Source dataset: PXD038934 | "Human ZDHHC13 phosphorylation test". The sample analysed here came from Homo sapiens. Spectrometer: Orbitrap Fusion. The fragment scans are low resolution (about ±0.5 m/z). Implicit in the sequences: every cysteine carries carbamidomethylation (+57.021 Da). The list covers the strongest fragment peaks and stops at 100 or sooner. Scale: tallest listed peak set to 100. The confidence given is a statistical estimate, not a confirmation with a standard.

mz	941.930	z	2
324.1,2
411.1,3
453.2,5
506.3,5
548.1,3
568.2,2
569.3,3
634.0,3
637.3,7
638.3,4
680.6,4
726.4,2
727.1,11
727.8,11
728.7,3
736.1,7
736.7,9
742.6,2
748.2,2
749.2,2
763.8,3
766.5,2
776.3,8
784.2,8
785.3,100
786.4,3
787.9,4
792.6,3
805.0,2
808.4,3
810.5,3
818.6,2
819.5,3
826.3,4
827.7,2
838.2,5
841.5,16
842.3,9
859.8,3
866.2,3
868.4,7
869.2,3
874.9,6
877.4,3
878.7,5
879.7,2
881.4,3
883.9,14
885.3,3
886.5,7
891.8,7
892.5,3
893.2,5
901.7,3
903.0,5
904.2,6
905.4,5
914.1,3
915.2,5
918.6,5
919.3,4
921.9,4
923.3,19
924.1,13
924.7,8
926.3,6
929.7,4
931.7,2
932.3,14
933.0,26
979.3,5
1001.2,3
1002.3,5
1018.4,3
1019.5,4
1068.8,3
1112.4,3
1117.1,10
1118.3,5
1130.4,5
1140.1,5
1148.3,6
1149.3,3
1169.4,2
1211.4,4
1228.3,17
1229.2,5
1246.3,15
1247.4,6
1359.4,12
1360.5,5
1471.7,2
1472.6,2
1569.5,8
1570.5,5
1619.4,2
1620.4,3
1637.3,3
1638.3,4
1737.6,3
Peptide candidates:
- EALPLIEDSS[+79.9663]NCDIVK [0.65]
- EALPLIEDS[+79.9663]SNCDIVK [0.35]
Taxon: Homo sapiens
Precursor neutral mass: 1881.845 Da
Fragment matches (top candidate):
y_7	915.2
y_8	1002.3
y_9	1117.1
y_10	1246.3
y_11	1359.4
y_13	1569.5
y_13(2+)	785.3
y_14(2+)	841.5
b_4	411.1
b_6	637.3
b_8	881.4
y_8-H3PO4	904.2
y_10-H3PO4	1148.3
y_10-H2O	1228.3
y_12-H2O(2+)	727.8
y_13-H3PO4	1471.7
y_13-H2O(2+)	776.3
b_5-H2O	506.3
b_14-H2O	1619.4
y_12(2+) or y_13-H3PO4(2+)	736.7
parent-H2O(2+)	933.0
y_9 iso1	1118.3
y_10-H3PO4 iso1	1149.3
y_10 iso1	1247.4
y_11 iso1	1360.5
y_13 iso1	1570.5